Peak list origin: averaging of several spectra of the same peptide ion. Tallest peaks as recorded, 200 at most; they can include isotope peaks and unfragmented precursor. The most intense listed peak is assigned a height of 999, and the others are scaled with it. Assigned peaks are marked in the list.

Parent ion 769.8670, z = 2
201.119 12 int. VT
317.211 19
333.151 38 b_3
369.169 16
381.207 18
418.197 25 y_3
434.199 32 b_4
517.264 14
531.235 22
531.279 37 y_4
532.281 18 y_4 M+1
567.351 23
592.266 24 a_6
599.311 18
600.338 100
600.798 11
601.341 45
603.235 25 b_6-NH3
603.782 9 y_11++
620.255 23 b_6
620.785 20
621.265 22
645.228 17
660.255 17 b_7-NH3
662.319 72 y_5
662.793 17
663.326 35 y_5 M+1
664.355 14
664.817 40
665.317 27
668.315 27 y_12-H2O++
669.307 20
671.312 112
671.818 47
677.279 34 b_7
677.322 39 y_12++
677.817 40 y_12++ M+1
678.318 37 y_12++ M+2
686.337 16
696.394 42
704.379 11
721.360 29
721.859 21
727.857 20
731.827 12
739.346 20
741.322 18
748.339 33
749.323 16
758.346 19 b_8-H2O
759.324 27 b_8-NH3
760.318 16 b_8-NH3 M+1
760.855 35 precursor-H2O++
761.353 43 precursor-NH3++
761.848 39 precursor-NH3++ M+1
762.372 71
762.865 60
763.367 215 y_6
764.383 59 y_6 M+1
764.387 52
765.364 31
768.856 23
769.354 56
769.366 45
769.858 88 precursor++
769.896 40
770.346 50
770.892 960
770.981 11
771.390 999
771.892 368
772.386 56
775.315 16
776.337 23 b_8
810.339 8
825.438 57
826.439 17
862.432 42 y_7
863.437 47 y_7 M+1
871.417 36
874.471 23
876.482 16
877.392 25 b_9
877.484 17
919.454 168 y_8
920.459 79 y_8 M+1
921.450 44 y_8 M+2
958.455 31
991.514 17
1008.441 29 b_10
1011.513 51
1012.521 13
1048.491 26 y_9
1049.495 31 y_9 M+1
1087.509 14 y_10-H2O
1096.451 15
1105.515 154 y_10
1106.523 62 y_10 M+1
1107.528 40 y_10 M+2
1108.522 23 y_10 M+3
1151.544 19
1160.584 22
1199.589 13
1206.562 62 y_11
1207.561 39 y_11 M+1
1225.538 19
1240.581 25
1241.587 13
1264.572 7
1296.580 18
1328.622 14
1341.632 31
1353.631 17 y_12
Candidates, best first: {"ANFTGEGVTMLQDR": "confident, 99%"}
Modified residues: none
Matched intensity: 32%

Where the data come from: Species: Zea mays. The spectra were recorded with CID fragmentation.